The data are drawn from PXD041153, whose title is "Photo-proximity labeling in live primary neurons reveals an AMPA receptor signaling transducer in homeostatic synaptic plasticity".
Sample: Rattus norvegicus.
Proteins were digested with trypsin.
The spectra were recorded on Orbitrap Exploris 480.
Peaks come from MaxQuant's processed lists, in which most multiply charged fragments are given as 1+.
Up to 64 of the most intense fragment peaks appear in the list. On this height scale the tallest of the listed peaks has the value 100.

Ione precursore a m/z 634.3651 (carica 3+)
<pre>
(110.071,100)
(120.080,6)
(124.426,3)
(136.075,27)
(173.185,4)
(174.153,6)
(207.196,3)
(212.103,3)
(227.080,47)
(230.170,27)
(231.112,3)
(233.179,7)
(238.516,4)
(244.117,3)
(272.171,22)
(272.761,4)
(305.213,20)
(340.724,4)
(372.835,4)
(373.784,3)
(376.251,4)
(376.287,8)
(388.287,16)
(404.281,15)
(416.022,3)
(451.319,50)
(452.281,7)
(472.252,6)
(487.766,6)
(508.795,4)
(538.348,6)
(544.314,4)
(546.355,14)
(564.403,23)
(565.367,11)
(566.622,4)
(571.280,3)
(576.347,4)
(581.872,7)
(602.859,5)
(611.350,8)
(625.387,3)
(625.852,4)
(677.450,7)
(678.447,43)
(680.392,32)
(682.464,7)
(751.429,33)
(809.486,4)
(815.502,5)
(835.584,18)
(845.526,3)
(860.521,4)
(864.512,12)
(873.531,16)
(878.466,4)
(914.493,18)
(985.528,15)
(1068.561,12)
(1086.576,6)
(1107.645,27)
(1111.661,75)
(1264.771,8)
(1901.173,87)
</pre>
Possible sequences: {"[TMTpro]-FLDAYATHNIK[TMTpro]": 0.99}
Formula: C76[13C]14H139N17[15N]4O23
Calculated mass: 1900.0704 Da
Precursor error: +1.6 ppm
Intensity explained: 44%
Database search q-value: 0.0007
Protein's organism: Rattus norvegicus
Residues the ladder does not order: none
Fragment ions: imm(H) 110.07, y1 451.32, y3 678.45, b4 751.43, b3 680.39, imm(Y) 136.08, y2 564.40, cleaved tag 305.21, b5 914.49, b6 985.53, b7-H2O 1068.56, b2 565.37, y8 2+ 611.35, b1 452.28, b7 1086.58, imm(F) 120.08, y4 815.50